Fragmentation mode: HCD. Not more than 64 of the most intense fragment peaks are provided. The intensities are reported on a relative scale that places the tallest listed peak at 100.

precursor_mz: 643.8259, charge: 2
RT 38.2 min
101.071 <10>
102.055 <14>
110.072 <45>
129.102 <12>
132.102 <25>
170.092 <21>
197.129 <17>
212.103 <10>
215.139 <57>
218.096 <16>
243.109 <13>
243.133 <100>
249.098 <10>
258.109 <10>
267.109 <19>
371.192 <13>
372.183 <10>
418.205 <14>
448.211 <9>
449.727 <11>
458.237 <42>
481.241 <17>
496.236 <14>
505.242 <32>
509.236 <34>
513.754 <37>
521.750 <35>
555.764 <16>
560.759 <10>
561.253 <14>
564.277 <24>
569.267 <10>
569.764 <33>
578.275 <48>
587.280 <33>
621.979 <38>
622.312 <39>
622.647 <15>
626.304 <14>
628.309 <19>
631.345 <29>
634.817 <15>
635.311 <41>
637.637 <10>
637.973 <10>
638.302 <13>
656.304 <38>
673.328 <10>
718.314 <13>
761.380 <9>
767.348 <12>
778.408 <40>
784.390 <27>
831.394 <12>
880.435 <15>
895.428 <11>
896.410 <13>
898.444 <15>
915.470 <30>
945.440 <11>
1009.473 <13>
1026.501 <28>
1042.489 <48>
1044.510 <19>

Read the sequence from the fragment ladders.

A precursor at m/z 643.8259 with charge 2+ means a neutral mass of 1285.637 Da.

y ions, from the C-terminus, starting at water plus a proton (19.018):
y1 132.102: +113.084 = L/I
y 631.345: +499.243 = a gap of unknown composition
y 778.408: +147.063 = F
y 915.470: +137.062 = H
y 1044.510: +129.040 = E
Step from the last y ion to MH+: 242.13 = a gap that may be E + L/I, or K + N (this step gives no order)

Series: b; read from: N-terminus; start: a proton (1.007):
b2 243.133: +242.126 = a gap that may be E + L/I, or K + N (this step gives no order)
b4 509.236: +266.103 = a gap that may be E + H (this step gives no order)
b5 656.304: +147.068 = F
b7 898.444: +242.140 = a gap that may be E + L/I, or K + N (this step gives no order)
b8 1026.501: +128.057 = Q
Gap between the last b ion and the whole peptide (MH+, less water): 242.13 = a gap that may be E + L/I, or K + N (this step gives no order)

Joining the ladders at b 1026.501 and y 132.102: 129.05 = E

That gives [242.126]EHF[242.140]QEL; these steps do not settle the rest. Leu and Ile weigh the same, so both are written L.

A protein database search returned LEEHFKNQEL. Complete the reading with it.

Gap 242.126 -> LE (242.127)
Gap 242.140 -> KN (242.138)
Calculated mass 1285.630 Da; observed 1285.637 Da.

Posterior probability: 99%
Matched peaks: 243.133 is b2; 215.139 is a2; 578.275 is b9^2; 110.072 is immonium H; 458.237 is y7^2; 635.311 is prec-NH3^2; 778.408 is y6; 656.304 is b5; 513.754 is b8^2; 509.236 is b4; 569.764 is b9-NH3^2; 587.280 is y9^2; 505.242 is b8-NH3^2; 915.470 is y7; 631.345 is y5; 1026.501 is b8; 132.102 is y1; 628.309 is a5; 267.109 is internal-EH; 1044.510 is y8; 481.241 is a4; 880.435 is b7-H2O; 898.444 is b7; 634.817 is prec-H2O^2; 102.055 is immonium E; 243.109 is internal-NQ; 1009.473 is b8-NH3; 371.192 is y3-H2O; 449.727 is b7^2; 249.098 is internal-EH-H2O; 569.267 is b9-H2O^2; 101.071 is immonium Q; 258.109 is internal-QE; 761.380 is y6-NH3